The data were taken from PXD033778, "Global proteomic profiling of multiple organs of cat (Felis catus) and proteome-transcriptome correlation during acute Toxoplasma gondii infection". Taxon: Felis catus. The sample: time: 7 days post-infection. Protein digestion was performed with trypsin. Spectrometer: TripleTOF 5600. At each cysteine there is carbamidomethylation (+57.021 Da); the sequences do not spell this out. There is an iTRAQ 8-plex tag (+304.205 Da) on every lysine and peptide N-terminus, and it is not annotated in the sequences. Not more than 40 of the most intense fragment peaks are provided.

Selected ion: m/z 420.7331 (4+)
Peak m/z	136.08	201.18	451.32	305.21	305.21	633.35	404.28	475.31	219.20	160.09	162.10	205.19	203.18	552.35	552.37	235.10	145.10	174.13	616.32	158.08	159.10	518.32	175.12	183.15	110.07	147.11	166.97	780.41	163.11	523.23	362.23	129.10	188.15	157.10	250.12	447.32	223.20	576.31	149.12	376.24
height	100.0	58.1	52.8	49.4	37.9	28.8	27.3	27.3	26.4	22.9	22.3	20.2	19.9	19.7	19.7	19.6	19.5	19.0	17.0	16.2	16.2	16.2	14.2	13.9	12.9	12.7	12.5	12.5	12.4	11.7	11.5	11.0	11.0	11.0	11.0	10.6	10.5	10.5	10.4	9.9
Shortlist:
  NVDFNYATK | 98%
Modifications: only the fixed ones; Calculated mass: 1678.9140 Da; Cleavages seen: 5 of 8; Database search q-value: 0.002; Species: Felis catus; Residues whose order the peaks leave open: N1-V2, N5-A7
Peak assignments:
ion	m/z
y_1	451.32
y_2	552.37
b_2	518.32
b_3	633.35
b_4	780.41
imm(Y)	136.08
whole tag	305.21